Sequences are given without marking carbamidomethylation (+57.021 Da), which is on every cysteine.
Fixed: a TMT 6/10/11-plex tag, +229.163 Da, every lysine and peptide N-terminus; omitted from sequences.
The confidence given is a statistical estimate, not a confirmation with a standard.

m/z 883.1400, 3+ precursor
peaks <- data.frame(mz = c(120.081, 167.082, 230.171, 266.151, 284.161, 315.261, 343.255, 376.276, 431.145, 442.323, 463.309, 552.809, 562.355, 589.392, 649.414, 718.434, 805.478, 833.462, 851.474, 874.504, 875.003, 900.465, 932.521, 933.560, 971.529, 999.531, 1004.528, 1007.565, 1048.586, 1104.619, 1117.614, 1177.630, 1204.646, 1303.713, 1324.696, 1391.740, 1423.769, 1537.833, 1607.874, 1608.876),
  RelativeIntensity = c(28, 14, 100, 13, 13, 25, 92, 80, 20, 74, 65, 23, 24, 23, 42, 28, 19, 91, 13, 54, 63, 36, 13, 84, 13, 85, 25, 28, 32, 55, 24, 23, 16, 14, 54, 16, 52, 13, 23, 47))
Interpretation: LNEQEGVPSVFNPPPSRPLQVN (prob. 60%)
Neutral mass: 2646.398 Da
Ions assigned: imm. F at 120.08; tag ion at 230.17; internal VPS-H2O at 266.15; internal VPS at 284.16; a1 at 315.26; b1 at 343.26; y10++ at 552.81; b6 at 900.47; b7 at 999.53; y9 at 1007.57; y10 at 1104.62

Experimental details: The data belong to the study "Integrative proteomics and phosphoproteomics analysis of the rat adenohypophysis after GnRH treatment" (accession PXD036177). Sample: Rattus norvegicus. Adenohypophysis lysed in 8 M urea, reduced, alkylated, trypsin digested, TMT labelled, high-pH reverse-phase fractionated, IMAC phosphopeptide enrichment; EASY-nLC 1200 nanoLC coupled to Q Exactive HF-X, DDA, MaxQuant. Conditions of this sample: material: adenohypophysis; multiplexed conditions: negative control and GnRH (gonadorelin) treated. Proteins were digested with trypsin. The peptide ions were fragmented by HCD.